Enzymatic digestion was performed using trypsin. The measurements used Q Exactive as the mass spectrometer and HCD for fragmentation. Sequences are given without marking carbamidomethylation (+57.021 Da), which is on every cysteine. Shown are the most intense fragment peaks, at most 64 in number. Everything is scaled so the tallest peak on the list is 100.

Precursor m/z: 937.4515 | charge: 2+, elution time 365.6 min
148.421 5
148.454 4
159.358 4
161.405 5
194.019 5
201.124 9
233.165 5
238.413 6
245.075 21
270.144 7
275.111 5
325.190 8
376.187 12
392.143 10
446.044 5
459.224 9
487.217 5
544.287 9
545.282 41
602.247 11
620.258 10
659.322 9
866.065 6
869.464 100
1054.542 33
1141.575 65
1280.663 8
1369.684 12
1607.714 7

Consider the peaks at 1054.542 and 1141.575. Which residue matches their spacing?
The interval measures 87.033 and matches serine (S), residue mass 87.032.

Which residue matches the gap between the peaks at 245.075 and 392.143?
Observed 147.068, residue mass 147.068, matched to phenylalanine (F).

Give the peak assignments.
internal IS (201.124) | b2 (245.075) | internal DFL (376.187) | b3 (392.143) | b4-H2O (487.217) | y4 (545.282) | b5-H2O (602.247) | b5 (620.258) | y5 (659.322) | y7 (869.464) | y9 (1054.542) | y10 (1141.575) | y12 (1369.684)

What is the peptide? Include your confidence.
{"EDFLDISGQPINPWSR": "90%"}

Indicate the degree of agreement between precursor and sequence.
The calculated value is m/z 937.4576, and the resulting error is -6.5 ppm.